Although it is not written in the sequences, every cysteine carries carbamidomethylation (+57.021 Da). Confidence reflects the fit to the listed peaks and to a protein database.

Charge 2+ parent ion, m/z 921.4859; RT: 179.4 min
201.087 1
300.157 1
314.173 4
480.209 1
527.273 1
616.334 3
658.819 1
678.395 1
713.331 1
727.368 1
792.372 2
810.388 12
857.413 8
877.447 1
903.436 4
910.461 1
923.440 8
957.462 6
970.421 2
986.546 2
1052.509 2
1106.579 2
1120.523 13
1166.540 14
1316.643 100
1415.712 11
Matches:
- EALIVPVYFPGESQHR (firm, 99%)
PTMs: none
Elemental formula: C85H128N22O24
Organism: Toxoplasma gondii
Observed mass: 1840.957 Da
Order not fixed by the main ion series: E1-A2, P6-V7, G11-E12, S13-R16
Assignments:
201.087 1 b2
300.157 1 ?
314.173 4 b3
480.209 1 ?
527.273 1 y4
616.334 3 ?
658.819 1 y11^2+
678.395 1 ?
713.331 1 y6
727.368 1 ?
792.372 2 y7-H2O
810.388 12 y7
857.413 8 ?
877.447 1 ?
903.436 4 ?
910.461 1 ?
923.440 8 ?
957.462 6 y8
970.421 2 ?
986.546 2 ?
1052.509 2 ?
1106.579 2 ?
1120.523 13 y9
1166.540 14 ?
1316.643 100 y11
1415.712 11 y12

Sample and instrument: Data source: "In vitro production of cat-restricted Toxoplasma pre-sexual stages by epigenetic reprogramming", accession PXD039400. Organisms in this study: Homo sapiens and Toxoplasma gondii RH. Sample conditions: strain: RH AP2XII-1 mAID / AP2XI-2 mAID; material: infected human foreskin fibroblast cells; genotype: AP2XII-1 and AP2XI-2 conditional double knockdown (auxin-inducible degron); treatment: indole-3-acetic acid (AP2 depletion); time: 48 h; medium: DMEM with 10% fetal bovine serum. Protease for the digest: trypsin. Instrument | Q Exactive HF.